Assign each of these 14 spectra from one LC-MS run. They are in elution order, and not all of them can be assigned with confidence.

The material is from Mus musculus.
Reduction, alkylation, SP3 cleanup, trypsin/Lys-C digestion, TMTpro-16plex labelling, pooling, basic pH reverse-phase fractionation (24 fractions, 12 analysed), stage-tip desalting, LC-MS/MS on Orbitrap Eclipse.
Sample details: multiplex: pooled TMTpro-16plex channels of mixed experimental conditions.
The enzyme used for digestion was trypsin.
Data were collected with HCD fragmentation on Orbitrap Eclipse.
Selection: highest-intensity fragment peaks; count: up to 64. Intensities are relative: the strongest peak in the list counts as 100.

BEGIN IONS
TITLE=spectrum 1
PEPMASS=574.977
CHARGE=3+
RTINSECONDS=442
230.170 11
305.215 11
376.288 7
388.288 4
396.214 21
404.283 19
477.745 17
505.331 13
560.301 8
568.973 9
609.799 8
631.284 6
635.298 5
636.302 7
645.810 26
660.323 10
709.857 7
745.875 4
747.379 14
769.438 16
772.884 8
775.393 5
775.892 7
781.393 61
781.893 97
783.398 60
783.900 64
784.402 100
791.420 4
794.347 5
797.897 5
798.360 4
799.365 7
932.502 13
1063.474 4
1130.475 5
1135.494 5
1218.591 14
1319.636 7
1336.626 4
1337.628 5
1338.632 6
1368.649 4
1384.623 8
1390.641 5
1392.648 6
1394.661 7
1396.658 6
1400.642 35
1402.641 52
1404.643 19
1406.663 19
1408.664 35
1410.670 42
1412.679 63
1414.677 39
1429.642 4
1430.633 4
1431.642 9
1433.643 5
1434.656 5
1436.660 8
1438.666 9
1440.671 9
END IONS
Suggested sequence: unassigned

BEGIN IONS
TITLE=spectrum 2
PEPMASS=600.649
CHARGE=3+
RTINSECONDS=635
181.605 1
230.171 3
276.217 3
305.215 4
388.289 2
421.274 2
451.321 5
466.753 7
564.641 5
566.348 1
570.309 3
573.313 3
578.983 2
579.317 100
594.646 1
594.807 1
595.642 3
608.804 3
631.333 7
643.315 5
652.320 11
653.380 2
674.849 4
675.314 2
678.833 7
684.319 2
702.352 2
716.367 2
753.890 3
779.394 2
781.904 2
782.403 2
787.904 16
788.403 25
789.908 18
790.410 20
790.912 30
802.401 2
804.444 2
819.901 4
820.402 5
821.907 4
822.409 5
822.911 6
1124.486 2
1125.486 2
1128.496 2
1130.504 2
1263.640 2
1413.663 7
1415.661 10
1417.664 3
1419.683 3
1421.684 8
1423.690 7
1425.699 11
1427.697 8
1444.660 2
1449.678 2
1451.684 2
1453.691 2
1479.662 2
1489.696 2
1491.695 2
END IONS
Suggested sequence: (+304.21)-M(+15.99)SISEGTVSDK(+304.21) plus a sodium ion in place of a proton (+21.982 Da), site not determined - 0.40
Peak labels:
mz,ion
579.317,prec-64^3
631.333,y9^2
451.321,y1
674.849,y10^2
305.215,whole tag
653.380,y3
594.646,prec-18^3
566.348,y2

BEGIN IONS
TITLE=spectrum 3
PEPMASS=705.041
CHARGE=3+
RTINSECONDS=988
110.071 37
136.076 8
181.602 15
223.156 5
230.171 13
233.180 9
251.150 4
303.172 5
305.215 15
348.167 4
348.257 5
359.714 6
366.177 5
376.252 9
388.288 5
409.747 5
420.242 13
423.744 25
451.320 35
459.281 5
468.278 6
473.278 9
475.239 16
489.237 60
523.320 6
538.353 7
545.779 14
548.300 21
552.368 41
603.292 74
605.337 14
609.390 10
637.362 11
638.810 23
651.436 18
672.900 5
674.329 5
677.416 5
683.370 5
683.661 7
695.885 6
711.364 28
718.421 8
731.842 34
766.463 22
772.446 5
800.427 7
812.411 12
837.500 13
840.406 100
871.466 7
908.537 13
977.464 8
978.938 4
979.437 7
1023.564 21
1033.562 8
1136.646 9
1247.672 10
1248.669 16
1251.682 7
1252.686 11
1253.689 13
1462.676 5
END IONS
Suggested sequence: (+304.21)-DQYEHLDAADVTK(+304.21) - 0.99
Peak labels:
mz,ion
840.406,b4
603.292,b7^2
489.237,b5^2
552.368,y2
110.071,immonium H
451.320,y1
731.842,b10^2
711.364,b3
638.810,b8^2
766.463,y4
548.300,b2
1023.564,y7
651.436,y3
305.215,whole tag
545.779,b6^2
420.242,b1
837.500,y5
908.537,y6
812.411,a4
637.362,y9^2
1136.646,y8
977.464,b5
136.076,immonium Y
366.177,int(HLD)
674.329,b9^2
683.370,a3
223.156,int(HL-28)
1462.676,b10
251.150,int(HL)

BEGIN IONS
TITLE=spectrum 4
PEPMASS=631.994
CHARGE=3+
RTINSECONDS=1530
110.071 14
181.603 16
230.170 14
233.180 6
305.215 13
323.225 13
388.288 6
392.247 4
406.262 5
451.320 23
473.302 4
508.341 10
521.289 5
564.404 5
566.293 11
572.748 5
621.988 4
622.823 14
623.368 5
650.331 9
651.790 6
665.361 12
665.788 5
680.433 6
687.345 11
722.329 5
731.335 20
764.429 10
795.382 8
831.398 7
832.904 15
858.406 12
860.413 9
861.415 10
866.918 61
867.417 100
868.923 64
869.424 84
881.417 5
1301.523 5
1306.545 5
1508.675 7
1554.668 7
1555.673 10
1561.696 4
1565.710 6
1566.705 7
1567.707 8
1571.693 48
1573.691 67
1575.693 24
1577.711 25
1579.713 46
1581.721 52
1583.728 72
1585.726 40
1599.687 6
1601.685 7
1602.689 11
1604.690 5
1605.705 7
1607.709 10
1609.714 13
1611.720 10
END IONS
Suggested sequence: unknown

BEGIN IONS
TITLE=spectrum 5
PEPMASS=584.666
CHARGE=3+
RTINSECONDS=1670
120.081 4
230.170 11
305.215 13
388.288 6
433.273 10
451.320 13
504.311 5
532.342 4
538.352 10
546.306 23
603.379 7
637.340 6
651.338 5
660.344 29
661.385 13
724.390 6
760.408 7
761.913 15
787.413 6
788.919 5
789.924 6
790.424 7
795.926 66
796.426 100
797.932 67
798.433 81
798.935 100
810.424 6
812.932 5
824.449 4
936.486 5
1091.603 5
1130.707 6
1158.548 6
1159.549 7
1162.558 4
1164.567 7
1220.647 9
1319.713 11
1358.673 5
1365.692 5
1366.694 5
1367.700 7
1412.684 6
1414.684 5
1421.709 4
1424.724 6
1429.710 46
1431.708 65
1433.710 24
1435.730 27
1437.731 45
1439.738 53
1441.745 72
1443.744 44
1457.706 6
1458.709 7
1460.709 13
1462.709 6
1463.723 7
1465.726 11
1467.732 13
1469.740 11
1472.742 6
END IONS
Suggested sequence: (+304.21)-QVEYLVNEK(+304.21) + a sodium ion in place of a proton (+21.982 Da) (site open) - 0.35
Peak labels:
mz,ion
798.433,y4-17
546.306,y6^2
451.320,y1
661.385,b3
305.215,whole tag
1319.713,y8
433.273,b1
1220.647,y7
1091.603,y6
532.342,b2
824.449,b4

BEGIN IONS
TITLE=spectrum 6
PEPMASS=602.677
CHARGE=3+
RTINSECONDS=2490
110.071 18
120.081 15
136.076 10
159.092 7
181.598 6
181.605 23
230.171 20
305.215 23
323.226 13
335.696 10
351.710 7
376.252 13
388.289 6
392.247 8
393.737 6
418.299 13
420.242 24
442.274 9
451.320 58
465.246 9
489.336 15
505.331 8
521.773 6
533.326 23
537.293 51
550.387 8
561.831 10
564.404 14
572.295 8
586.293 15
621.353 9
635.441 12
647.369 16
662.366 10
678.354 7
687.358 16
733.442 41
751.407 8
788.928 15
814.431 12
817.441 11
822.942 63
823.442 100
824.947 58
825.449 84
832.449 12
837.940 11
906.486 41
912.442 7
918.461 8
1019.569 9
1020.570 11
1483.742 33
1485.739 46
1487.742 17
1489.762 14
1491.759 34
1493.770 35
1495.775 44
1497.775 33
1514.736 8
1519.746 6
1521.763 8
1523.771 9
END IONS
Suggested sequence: (+304.21)-SLLDASEEAIK(+304.21) with a sodium ion in place of a proton (+21.982 Da); the site is not settled - 0.90
Peak labels:
mz,ion
451.320,y1
537.293,y7^2
733.442,b4
305.215,whole tag
586.293,y8-17^2
564.404,y2
635.441,y3
392.247,b1
505.331,b2
393.737,y4^2

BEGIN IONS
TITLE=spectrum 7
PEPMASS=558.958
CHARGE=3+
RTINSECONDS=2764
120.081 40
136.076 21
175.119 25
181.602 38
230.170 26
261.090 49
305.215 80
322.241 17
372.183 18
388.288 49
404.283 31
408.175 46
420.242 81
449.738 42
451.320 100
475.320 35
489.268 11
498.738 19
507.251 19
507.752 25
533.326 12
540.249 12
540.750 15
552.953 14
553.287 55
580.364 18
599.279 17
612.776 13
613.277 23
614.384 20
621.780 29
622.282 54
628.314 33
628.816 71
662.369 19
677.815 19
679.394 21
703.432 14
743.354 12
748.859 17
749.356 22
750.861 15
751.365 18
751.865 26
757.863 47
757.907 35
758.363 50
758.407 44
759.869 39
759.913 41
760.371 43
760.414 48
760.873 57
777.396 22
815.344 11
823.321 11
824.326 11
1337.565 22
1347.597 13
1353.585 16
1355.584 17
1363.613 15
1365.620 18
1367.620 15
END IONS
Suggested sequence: (+304.21)-DIEDVFYK(+304.21) + a calcium ion in place of two protons (+37.947 Da) (site open) - 0.90
Peak labels:
mz,ion
451.320,y1
420.242,b1
305.215,whole tag
553.287,prec-17^3
120.081,immonium F
628.314,y7^2
136.076,immonium Y
614.384,y2
507.251,y5^2
662.369,b3
498.738,y5-17^2
552.953,prec-18^3
533.326,b2
815.344,b4

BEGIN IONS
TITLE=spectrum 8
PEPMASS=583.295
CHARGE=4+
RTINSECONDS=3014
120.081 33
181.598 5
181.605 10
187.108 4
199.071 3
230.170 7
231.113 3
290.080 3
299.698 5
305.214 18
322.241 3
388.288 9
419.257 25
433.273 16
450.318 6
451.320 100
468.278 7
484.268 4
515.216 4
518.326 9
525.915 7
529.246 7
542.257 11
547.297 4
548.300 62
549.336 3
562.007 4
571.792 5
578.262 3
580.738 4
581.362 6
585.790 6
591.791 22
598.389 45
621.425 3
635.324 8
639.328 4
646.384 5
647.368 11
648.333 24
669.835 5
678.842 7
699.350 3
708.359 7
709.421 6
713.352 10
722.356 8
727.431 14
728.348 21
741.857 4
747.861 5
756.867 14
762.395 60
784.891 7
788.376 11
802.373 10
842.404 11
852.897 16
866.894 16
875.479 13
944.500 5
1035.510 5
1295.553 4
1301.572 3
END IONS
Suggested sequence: (+304.21)-QDVDLC(+57.02)LVSSC(+57.02)EFK(+304.21) + a sodium ion in place of a proton (+21.982 Da) (site open) - 0.90
Peak labels:
mz,ion
451.320,y1
548.300,b2
762.395,b4
598.389,y2
120.081,immonium F
648.333,y8^2
591.791,y7^2
728.348,y9^2
305.214,whole tag
433.273,b1
875.479,b5
647.368,b3
842.404,y11^2
542.257,y6^2
784.891,y10^2
581.362,y2-17
1035.510,b6
299.698,y2^2
639.328,y8-18^2
187.108,int(VS)

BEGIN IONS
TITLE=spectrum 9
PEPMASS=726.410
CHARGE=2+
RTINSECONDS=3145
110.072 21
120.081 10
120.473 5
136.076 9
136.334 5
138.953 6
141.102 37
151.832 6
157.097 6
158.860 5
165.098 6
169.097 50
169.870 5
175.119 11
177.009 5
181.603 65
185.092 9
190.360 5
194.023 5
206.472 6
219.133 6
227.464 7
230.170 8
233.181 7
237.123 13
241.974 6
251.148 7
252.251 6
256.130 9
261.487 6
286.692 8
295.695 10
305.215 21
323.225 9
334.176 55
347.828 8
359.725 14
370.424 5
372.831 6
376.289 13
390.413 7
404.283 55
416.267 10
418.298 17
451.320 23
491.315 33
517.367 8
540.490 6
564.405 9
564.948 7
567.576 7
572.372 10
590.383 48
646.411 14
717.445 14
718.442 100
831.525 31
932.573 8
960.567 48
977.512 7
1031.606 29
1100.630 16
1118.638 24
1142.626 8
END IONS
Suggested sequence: (+304.21)-VSVQLEASPAF - 0.99
Peak labels:
mz,ion
718.442,b4
334.176,y3
404.283,b1
169.097,int(PA)
590.383,b3
960.567,b6
141.102,int(PA-28)
491.315,b2
831.525,b5
1031.606,b7
1118.638,b8
305.215,whole tag
1100.630,b8-18
376.289,a1
237.123,y2
572.372,b3-18
120.081,immonium F
256.130,int(ASP)
185.092,int(SP)
932.573,a6
157.097,int(SP-28)

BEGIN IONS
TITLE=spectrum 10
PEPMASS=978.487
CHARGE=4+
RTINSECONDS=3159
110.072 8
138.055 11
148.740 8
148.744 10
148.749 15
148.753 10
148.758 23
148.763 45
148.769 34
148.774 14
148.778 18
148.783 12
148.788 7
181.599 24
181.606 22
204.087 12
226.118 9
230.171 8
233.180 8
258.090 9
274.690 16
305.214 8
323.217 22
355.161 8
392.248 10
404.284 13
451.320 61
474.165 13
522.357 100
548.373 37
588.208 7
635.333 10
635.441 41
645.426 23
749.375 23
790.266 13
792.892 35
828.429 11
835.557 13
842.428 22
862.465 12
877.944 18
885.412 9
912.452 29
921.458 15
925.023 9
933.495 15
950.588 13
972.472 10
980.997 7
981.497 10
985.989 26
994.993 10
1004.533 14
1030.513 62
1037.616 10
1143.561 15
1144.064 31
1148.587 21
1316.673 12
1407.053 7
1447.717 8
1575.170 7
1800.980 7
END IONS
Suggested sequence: (+304.21)-TNDGGLAAGSPAMHVASFAPEPC(+57.02)TDNSDSLIAK(+304.21) as its M+1 isotope - 0.95; (+304.21)-TNDGGLAAGSPAMHVASFAPEPC(+57.02)TDN(+0.98)SDSLIAK(+304.21) - 0.05
The extra dalton could be deamidation or an isotope peak.
Peak labels (best match):
mz,ion
522.357,y2
1030.513,b19^2
451.320,y1
635.441,y3
792.892,b14^2
1144.064,b21^2 iso1
912.452,b17-18^2
985.989,b18-18^2
749.375,b5
842.428,b15^2
1148.587,b10
877.944,b16^2
921.458,b17^2
1143.561,b21^2
933.495,b7
1004.533,b8
835.557,y5
474.165,int(PC(+57.02)TD)
950.588,y6
862.465,b6
1316.673,b12
635.333,b3
1037.616,y7
994.993,b18^2
258.090,int(PC(+57.02))
305.214,whole tag
110.072,immonium H
1447.717,b13
588.208,int(PC(+57.02)TDN)

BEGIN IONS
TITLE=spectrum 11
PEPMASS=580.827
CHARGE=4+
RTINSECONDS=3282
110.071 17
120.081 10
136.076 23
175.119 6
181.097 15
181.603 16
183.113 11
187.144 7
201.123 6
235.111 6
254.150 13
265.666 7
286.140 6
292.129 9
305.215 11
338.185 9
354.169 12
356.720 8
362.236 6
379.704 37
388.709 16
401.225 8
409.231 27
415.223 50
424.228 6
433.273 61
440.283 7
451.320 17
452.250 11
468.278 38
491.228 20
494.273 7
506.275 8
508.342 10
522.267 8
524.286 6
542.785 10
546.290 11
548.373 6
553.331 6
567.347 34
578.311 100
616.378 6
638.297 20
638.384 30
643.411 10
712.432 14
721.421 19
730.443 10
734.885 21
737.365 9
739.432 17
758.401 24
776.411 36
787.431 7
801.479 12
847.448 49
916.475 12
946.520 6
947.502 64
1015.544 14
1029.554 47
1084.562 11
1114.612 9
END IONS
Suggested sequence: (+304.21)-GAPISAYQIVVEQLHPHR as its M+1 isotope - 0.95; (+304.21)-GAPISAYQ(+0.98)IVVEQLHPHR - 0.05
The extra dalton could be deamidation or an isotope peak.
Peak labels (best match):
mz,ion
433.273,b2
409.231,y3
136.076,immonium Y
110.071,immonium H
712.432,b5-18
1015.544,y8
916.475,y7
801.479,b6
305.215,whole tag
546.290,y4
643.411,b4
730.443,b5
1114.612,y9
787.431,y6
362.236,b1
175.119,y1

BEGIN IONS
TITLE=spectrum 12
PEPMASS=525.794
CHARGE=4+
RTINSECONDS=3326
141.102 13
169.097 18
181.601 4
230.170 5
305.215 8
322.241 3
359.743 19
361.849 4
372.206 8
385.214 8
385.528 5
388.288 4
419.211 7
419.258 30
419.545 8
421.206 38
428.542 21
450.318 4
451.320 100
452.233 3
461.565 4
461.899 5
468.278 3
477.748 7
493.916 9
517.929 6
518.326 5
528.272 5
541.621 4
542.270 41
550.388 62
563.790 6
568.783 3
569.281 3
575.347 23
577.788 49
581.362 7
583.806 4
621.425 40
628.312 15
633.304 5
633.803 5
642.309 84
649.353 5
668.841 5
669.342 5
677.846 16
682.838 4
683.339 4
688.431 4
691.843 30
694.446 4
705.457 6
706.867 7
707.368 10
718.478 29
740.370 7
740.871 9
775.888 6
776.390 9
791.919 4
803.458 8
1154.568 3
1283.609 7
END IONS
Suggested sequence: unassigned

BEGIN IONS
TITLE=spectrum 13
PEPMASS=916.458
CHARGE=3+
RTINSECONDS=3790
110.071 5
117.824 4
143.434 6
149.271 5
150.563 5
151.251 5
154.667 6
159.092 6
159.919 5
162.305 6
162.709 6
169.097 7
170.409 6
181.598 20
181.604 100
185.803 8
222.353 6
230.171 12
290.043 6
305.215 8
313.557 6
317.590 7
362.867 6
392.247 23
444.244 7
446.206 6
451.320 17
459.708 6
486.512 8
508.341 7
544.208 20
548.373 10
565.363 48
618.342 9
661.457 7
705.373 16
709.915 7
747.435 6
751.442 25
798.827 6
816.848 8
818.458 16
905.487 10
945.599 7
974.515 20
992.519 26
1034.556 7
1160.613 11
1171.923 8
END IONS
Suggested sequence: (+304.21)-SPESLSSPAMEDLAM(+15.99)EWGGK(+304.21) as its M+1 isotope - 0.60; (+304.21)-SPESLSSPAM(+15.99)EDLAMEWGGK(+304.21) as its M+1 isotope - 0.35
Positional isomers that this scan does not fully resolve.
Peak labels (best match):
mz,ion
565.363,y3
992.519,b7
751.442,y4
392.247,b1
544.208,int(PAMED)
974.515,b7-18
451.320,y1
705.373,b4
818.458,b5
1160.613,b9
905.487,b6
618.342,b3
305.215,whole tag
508.341,y2
1034.556,y7-64
159.092,immonium W

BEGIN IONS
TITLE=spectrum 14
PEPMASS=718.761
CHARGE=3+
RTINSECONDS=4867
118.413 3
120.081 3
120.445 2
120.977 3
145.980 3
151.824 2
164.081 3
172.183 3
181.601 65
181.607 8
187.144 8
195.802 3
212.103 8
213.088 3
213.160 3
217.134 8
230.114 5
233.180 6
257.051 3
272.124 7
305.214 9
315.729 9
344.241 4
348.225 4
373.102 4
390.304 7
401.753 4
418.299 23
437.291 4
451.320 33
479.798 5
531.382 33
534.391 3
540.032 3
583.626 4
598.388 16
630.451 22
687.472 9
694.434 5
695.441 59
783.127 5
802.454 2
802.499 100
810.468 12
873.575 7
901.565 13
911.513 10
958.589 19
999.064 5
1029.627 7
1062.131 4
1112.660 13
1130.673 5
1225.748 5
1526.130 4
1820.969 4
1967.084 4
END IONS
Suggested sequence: (+304.21)-ILVGDVGATITDPFK(+304.21) - 0.99
Peak labels:
mz,ion
802.499,b5
695.441,y3
531.382,b2
451.320,y1
418.299,b1
630.451,b3
958.589,b7
598.388,y2
901.565,b6
1112.660,b9-18
810.468,y4
911.513,y5
687.472,b4
305.214,whole tag
212.103,int(GAT-18)
390.304,a1
272.124,int(VGD)
873.575,a6
1029.627,b8
1225.748,b10-18
1130.673,b9
230.114,int(GAT)
348.225,y3^2
120.081,immonium F
213.160,int(LV)
213.088,int(DP)